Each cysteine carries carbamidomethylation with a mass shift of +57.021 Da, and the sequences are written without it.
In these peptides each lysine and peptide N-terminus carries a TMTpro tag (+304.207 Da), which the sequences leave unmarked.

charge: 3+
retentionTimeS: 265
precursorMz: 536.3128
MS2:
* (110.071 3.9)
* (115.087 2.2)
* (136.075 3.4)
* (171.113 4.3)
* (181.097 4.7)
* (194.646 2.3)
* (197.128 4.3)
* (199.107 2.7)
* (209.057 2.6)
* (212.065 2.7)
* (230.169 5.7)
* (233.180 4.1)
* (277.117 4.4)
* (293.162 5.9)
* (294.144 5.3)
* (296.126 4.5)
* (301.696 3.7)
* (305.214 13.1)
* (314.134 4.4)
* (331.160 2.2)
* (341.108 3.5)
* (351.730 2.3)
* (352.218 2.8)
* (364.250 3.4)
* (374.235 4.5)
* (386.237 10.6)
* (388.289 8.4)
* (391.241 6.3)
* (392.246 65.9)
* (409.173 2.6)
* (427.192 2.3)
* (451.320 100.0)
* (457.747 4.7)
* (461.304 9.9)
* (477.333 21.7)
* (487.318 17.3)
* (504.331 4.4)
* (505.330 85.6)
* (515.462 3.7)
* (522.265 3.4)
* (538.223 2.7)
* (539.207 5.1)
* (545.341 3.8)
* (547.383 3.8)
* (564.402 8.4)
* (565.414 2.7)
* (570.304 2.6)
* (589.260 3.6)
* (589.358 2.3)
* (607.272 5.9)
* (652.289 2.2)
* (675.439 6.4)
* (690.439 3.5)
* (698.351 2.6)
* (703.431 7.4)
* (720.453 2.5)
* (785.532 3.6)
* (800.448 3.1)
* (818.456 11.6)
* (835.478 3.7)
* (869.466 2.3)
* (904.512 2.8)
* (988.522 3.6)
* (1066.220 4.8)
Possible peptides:
1. SIPTDN(-nh3)QIK | 55%
2. SIPTDNQ(-nh3)IK | 20%
3. something else | 25%
These differ only in where the modification sits.
Explained peaks for the leading candidate:
- 451.320: y(1)
- 505.330: b(2)
- 392.246: b(1)
- 477.333: a(2)
- 487.318: b(2)-H2O
- 305.214: whole tag
- 818.456: b(5)
- 564.402: y(2)
- 703.431: b(4)
- 675.439: y(3)-NH3
- 539.207: internal PTDN(-nh3)Q
- 181.097: internal PT-H2O
- 296.126: internal PTD-H2O
- 314.134: internal PTD
- 171.113: internal PT-CO
- 547.383: y(2)-NH3
- 988.522: y(6)-NH3
- 341.108: internal DN(-nh3)Q
- 364.250: a(1)
- 800.448: b(5)-H2O
- 904.512: y(5)
- 199.107: internal PT
- 652.289: internal PTDN(-nh3)QI

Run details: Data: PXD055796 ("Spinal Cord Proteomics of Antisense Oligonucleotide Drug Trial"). The sample was taken from Homo sapiens. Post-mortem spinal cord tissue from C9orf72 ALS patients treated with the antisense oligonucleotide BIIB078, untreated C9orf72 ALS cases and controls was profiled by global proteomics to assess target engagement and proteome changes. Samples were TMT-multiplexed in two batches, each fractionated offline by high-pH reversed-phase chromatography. Proteolysis was carried out with trypsin. MS/MS on Orbitrap Astral, fragmentation by HCD.